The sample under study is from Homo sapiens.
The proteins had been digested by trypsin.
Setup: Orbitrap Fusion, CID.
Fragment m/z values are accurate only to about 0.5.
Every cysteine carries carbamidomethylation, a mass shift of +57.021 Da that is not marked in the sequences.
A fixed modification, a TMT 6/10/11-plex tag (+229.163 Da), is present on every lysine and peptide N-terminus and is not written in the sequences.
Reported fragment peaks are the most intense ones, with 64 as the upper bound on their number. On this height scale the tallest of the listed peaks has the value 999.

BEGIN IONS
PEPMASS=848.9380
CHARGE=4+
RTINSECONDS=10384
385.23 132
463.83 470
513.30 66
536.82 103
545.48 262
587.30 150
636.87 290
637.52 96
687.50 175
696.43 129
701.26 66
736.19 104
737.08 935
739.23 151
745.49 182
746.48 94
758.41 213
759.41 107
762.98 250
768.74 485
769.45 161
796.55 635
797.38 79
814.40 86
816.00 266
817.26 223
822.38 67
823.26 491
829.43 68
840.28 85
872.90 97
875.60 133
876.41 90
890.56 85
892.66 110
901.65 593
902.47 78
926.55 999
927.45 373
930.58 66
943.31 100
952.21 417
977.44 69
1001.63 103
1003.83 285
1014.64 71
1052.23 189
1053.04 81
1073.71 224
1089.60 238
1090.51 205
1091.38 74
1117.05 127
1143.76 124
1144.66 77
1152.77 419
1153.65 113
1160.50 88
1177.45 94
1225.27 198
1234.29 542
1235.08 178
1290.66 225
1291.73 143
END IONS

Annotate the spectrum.
y3 +PIR (385.23), y4 +Q (513.30), y6 +ST (701.26), y7 +G (758.41), y8 +A (829.43), y9 +P (926.55), y9(2+) (463.83), y10 +Y (1089.60), y10(2+) (545.48), y11 +A (1160.50), y12(2+) +L (637.52), y16(2+) (822.38), y17(2+) +T (872.90), y18(2+) +G (901.65), y19(2+) +T (952.21), y20(2+) +V (1001.63), y21(2+) +T (1052.23), b7 (890.56), b8 +S (977.44), b11 +ITV (1290.66), b14(2+) +TVT (796.55), b16(2+) +GT (875.60), b19(2+) +QGA (1003.83), b21(2+) +NL (1117.05), b22(2+) +A (1152.77), b23(2+) +Y (1234.29), y18-H2O(2+) (892.66), b17-H2O(2+) (930.58), b23-H2O(2+) (1225.27), y7 M+1 (759.41), y9 M+1 (927.45), b11 M+1 (1291.73)

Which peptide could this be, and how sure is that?
ASNGMEASITVTVTGTQGANLAYPAGSTQPIR
Match probability: 99%

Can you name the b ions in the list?
b7, b8, b11, b14, b16, b19, b21, b22 and b23.